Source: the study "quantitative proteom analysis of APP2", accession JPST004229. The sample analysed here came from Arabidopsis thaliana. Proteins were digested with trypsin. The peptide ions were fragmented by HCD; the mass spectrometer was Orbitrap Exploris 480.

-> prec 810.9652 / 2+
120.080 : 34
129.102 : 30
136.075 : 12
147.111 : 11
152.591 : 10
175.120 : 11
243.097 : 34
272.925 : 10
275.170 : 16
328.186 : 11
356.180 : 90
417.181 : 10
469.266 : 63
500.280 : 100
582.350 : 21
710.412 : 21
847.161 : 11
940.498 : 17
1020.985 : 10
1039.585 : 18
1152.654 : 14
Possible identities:
  (ac)-AELLLVETPIPQQK, probability 0.99
Modified residues: acetylation on the N-terminus | Elemental formula: C74H125N17O23 | Theoretical neutral mass: 1619.9134 Da | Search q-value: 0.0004 | From protein: Clavaminate synthase-like protein At3g21360 (At3g21360, Q9LIG0) | Position in protein: 2-15 | Protein's organism: Arabidopsis thaliana | Observed mass: 1619.916 Da
Assignments:
m/z 500.280: y4+
m/z 356.180: b3+
m/z 469.266: b4+
m/z 243.097: b2+
m/z 129.102: y1-H2O+
m/z 710.412: y6+
m/z 582.350: b5+
m/z 1039.585: y9+
m/z 940.498: y8+
m/z 275.170: y2+
m/z 1152.654: y10+
m/z 147.111: y1+
m/z 328.186: a3+